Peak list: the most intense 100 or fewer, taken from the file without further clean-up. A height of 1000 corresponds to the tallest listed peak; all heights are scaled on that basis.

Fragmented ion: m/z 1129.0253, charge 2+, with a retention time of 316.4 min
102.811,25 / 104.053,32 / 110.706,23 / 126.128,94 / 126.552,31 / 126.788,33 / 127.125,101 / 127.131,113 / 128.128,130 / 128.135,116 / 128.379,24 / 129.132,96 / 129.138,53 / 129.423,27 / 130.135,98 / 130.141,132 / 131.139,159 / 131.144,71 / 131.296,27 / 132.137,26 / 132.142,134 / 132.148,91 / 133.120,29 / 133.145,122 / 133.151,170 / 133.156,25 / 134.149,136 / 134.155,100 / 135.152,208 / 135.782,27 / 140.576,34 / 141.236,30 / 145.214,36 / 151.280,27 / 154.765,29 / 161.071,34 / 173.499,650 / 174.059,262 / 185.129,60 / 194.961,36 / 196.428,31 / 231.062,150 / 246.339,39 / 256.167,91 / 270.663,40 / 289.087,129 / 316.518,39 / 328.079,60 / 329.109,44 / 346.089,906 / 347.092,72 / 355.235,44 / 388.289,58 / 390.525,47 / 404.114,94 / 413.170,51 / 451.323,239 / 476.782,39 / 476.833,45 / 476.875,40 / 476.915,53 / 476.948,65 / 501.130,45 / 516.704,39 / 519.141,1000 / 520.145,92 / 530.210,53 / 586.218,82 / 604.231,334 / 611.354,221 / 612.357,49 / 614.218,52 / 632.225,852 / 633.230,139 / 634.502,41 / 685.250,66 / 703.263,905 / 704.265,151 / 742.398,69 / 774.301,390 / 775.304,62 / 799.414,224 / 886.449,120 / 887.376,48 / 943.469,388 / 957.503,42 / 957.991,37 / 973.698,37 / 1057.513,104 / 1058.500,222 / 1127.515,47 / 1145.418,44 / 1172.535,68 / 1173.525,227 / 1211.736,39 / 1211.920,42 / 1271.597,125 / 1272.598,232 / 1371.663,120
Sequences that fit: {"(ac)-MDDDIAALVVDNGSGMC(cam)K(tmtpro)": "99%"}
Mods: acetylation on the N-terminus, carbamidomethylation on C17 and a TMTpro tag on K18
Formula: C86[13C]7H154N22[15N]2O34S3
Mass error: -1.6 ppm
Bonds covered: 17 of 17
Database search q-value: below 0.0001
From protein: Actin, cytoplasmic 1 (Actb, P60710)
Residues: 1-18
Taxon: Mus musculus
Ions assigned: imm(M) = 104.053, reporter ion = 126.128, reporter ion = 127.125, reporter ion = 127.131, reporter ion = 128.128, reporter ion = 128.135, reporter ion = 129.132, reporter ion = 129.138, reporter ion = 130.135, reporter ion = 130.141, reporter ion = 131.139, reporter ion = 131.144, reporter ion = 132.137, reporter ion = 132.142, reporter ion = 132.148, reporter ion = 133.145, reporter ion = 133.151, reporter ion = 133.156, reporter ion = 134.149, reporter ion = 134.155, reporter ion = 135.152, b1 = 174.059, IA internal = 185.129, DD internal = 231.062, IAA internal = 256.167, b2 = 289.087, DDD internal = 346.089, DDD internal 13C = 347.092, AALV internal = 355.235, b3 = 404.114, y1 = 451.323, b4-H2O = 501.130, b4 = 519.141, b4 13C = 520.145, a5 = 604.231, y2 = 611.354, y2 13C = 612.357, b5-H2O = 614.218, b5 = 632.225, b5 13C = 633.230, b6-H2O = 685.250, b6 = 703.263, b6 13C = 704.265, y3 = 742.398, b7 = 774.301, b7 13C = 775.304, y4 = 799.414, y5 = 886.449, b8 = 887.376, y6 = 943.469, y7 = 1057.513, y8 = 1172.535, y9 = 1271.597

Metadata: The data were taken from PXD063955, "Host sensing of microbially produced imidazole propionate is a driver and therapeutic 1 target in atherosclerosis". Source species: Mus musculus. Proteins were subjected to digestion with trypsin. Data were collected with HCD fragmentation on Orbitrap Fusion.